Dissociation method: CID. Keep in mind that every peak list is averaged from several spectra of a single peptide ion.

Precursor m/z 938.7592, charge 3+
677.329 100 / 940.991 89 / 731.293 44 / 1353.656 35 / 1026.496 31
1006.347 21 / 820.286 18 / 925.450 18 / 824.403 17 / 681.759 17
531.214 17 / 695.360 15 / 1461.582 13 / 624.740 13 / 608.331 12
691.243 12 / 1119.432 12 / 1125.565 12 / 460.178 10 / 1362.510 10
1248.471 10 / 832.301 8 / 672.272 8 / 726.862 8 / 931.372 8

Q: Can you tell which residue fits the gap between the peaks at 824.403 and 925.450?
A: Observed difference: 101.047. Matching residue: threonine (T). Residue mass: 101.048.

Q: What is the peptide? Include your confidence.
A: {"LC(+57.02)DAAC(+57.02)EGELENVPMVTTESGLQYK": "near certain"}

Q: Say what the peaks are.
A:
460.178  b4
531.214  b5
608.331  y5
677.329  y12(2+)
691.243  b6
695.360  y6
726.862  y13(2+)
820.286  b7
824.403  y7
925.450  y8
1006.347  b9
1026.496  y9
1119.432  b10
1125.565  y10
1248.471  b11
1353.656  y12
1362.510  b12
1461.582  b13

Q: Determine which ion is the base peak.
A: The peak at m/z 677.329 is assigned to y12(2+), which represents the last 12 residues (PMVTTESGLQYK), charge 2+.